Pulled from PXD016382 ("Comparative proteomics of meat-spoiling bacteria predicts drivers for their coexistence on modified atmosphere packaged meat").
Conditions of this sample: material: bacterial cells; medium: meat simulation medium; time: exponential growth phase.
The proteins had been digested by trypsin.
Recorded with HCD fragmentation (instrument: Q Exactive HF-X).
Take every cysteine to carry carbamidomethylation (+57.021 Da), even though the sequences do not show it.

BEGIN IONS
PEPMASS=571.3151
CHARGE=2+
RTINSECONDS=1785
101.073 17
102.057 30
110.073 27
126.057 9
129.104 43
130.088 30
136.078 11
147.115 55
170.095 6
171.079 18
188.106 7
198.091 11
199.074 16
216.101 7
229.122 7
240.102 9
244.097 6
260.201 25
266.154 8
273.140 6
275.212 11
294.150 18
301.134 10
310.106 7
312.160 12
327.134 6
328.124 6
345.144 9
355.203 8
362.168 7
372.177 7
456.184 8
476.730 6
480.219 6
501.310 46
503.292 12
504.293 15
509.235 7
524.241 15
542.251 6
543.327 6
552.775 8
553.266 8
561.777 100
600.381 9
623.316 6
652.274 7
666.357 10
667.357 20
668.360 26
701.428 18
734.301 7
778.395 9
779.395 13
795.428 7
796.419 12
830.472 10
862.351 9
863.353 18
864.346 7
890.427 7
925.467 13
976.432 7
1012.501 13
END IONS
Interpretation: [-17.0265]-QTVETVPEKK
Probability: 0.99
Alternative assignments: -
Modified residues: cyclisation to pyroglutamate on the N-terminus
Chemical formula: C50H84N12O18
Theoretical neutral mass: 1140.6027 Da
Mass error: +11.4 ppm
Intensity explained: 36%
Cleavages seen: 6 of 9
From protein: BMC domain-containing protein (BTBSAS_20040, A0A1D2K2J0)
Taxon: Brochothrix thermosphacta
Marked peaks:
  147.115 y1
  275.212 y2
  501.310 y4
  600.381 y5
  701.428 y6
  830.472 y7
  312.160 b3
  542.251 b5
  129.104 y1-H2O
  130.088 y1-NH3
  294.150 b3-H2O
  524.241 b5-H2O
  623.316 b6-H2O
  355.203 int. PEK
  101.073 immonium Q
  102.057 immonium E